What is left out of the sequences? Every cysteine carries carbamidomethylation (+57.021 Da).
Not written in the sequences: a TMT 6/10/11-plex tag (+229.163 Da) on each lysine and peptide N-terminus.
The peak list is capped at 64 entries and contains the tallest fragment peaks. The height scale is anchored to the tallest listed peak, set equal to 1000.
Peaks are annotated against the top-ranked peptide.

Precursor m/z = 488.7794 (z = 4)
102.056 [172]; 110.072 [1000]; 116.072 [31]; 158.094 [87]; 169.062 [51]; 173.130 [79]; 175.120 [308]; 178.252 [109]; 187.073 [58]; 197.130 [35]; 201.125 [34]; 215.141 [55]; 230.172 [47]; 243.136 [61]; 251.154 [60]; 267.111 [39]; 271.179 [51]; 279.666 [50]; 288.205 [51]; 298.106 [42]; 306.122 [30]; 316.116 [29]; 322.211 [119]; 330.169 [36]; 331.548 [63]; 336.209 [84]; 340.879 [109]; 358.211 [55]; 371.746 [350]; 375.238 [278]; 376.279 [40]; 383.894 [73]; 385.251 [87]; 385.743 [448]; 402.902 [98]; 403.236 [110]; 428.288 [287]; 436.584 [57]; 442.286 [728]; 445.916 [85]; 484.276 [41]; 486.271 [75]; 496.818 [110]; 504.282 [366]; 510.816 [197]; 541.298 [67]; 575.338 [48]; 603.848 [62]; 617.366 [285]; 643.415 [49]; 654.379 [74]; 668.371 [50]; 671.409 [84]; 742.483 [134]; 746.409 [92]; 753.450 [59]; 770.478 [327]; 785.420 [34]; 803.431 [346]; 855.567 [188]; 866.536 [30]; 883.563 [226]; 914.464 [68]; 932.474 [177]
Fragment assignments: 175.120 is y1 +R; 288.205 is y2 +L; 375.238 is y3 +S; 504.282 is y4 +E; 617.366 is y5 +L; 746.409 is y6 +E; 803.431 is y7 +G; 932.474 is y8 +E; 251.154 is b2²⁺ +RD; 279.666 is b3²⁺ +G; 671.409 is b4 +I; 336.209 is b4²⁺; 770.478 is b5 +V; 385.743 is b5²⁺; 883.563 is b6 +I; 442.286 is b6²⁺; 510.816 is b7²⁺ +H; 340.879 is b7³⁺; 575.338 is b8²⁺ +E; 383.894 is b8³⁺; 603.848 is b9²⁺ +G; 402.902 is b9³⁺; 668.371 is b10²⁺ +E; 445.916 is b10³⁺; 158.094 is y1-NH3; 271.179 is y2-NH3; 358.211 is y3-NH3; 486.271 is y4-H2O; 785.420 is y7-H2O; 914.464 is y8-H2O; 541.298 is b3-NH3; 654.379 is b4-NH3; 753.450 is b5-NH3; 866.536 is b6-NH3; 643.415 is a4; 742.483 is a5; 855.567 is a6; 484.276 is p-H2O⁴⁺; 169.062 is internal EG-H2O; 173.130 is internal SL-CO; 187.073 is internal EG; 201.125 is internal SL; 215.141 is internal EL-CO; 243.136 is internal EL; 267.111 is internal HE; 298.106 is internal EGE-H2O; 316.116 is internal EGE; 330.169 is internal LES; 102.056 is Imm-E; 110.072 is Imm-H; 230.172 is whole tag; 403.236 is b9³⁺+i
Candidate sequences:
  RDGIVIHEGELESLR	99%
PTMs: only the fixed ones | Chemical formula: C81[13C]4H143N24[15N]O27 | Calculated monoisotopic mass: 1951.0690 Da | Matched intensity: 85% | Cleavages seen: 13 of 14 | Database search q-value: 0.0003 | Protein's organism: Desulfitobacterium hafniense | Cleavage: one end was not made by the enzyme | Order not shown by the fragments: R1-D2

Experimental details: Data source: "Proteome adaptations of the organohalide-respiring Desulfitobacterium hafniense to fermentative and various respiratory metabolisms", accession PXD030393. Biological source: Desulfitobacterium hafniense DCB-2. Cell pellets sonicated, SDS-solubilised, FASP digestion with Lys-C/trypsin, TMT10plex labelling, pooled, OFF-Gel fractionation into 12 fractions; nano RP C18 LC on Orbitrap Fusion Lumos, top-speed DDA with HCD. The sample: strain: DCB-2; material: cells; extract: OFF-Gel peptide fraction; fraction: 03. Digestion was done with trypsin. Tandem mass spectra were obtained on Orbitrap Fusion Lumos by means of HCD fragmentation.